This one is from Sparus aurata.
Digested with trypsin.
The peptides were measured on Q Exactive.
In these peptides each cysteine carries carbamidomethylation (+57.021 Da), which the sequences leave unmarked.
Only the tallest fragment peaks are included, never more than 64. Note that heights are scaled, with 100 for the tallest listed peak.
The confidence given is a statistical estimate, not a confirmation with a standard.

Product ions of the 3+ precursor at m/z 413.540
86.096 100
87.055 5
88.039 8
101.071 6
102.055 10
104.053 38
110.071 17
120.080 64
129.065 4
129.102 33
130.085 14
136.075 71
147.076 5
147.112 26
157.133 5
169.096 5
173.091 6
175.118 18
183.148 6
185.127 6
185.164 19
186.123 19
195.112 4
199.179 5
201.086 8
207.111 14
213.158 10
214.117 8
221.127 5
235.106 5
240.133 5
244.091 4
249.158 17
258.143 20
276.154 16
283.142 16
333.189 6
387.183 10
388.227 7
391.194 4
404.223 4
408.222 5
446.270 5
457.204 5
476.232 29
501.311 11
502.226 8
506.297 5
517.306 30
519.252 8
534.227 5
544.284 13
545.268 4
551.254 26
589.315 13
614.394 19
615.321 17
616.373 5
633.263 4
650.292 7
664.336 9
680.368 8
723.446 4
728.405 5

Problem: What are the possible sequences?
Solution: KFDQMLAEEK (very high)

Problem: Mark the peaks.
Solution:
m/z 86.096: immonium L/I
m/z 88.039: immonium D
m/z 101.071: immonium Q
m/z 102.055: immonium E
m/z 104.053: immonium M
m/z 120.080: immonium F
m/z 129.102: y1-H2O
m/z 130.085: y1-NH3
m/z 147.112: y1
m/z 157.133: internal-LA-CO
m/z 173.091: internal-AE-CO
m/z 185.127: internal-LA
m/z 201.086: internal-AE
m/z 244.091: internal-DQ
m/z 258.143: y2-H2O
m/z 276.154: y2
m/z 387.183: y3-H2O
m/z 391.194: b3
m/z 476.232: y4
m/z 502.226: b4-NH3
m/z 519.252: b4
m/z 589.315: y5
m/z 633.263: b5-NH3
m/z 650.292: b5

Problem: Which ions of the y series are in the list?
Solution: y1, y2, y4 and y5.